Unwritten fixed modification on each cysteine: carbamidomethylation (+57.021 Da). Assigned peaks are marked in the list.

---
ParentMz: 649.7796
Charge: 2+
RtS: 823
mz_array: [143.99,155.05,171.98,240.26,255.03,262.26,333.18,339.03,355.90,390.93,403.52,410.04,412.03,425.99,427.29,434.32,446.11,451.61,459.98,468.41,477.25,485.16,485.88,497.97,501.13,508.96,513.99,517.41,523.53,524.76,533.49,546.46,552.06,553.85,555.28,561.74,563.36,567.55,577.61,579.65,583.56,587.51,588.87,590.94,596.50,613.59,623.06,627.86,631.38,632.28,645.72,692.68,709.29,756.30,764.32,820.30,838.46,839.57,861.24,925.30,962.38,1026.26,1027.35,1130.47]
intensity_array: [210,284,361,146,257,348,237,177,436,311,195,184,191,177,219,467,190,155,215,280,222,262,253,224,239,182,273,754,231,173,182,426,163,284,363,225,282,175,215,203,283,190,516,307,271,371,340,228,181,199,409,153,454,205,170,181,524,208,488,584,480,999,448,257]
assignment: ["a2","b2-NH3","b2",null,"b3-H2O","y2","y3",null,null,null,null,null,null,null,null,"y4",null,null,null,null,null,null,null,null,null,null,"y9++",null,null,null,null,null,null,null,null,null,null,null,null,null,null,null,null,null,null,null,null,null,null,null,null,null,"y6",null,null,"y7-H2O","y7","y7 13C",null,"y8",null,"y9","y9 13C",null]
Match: NGTTSEQM(ox)TADK
Assignment confidence: 99%
Modifications: oxidation on M8 | Calculated monoisotopic mass: 1297.5456 Da | Explained intensity: 31% | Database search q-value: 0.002 | Observed mass: 1297.545 Da | Residues the ladder does not order: N1-G2, Q7-M8, D11-K12

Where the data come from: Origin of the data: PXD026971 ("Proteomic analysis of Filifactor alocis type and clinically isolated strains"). Species: Filifactor alocis. Conditions of this sample: material: cells; medium: fastidious anaerobe agar; time: 3 days; extract: tryptic digest (PreOmics iST). Digested with trypsin. Fragmentation: HCD; instrument: Orbitrap Fusion. Fragments were measured at unit resolution, so match them within 0.5 m/z.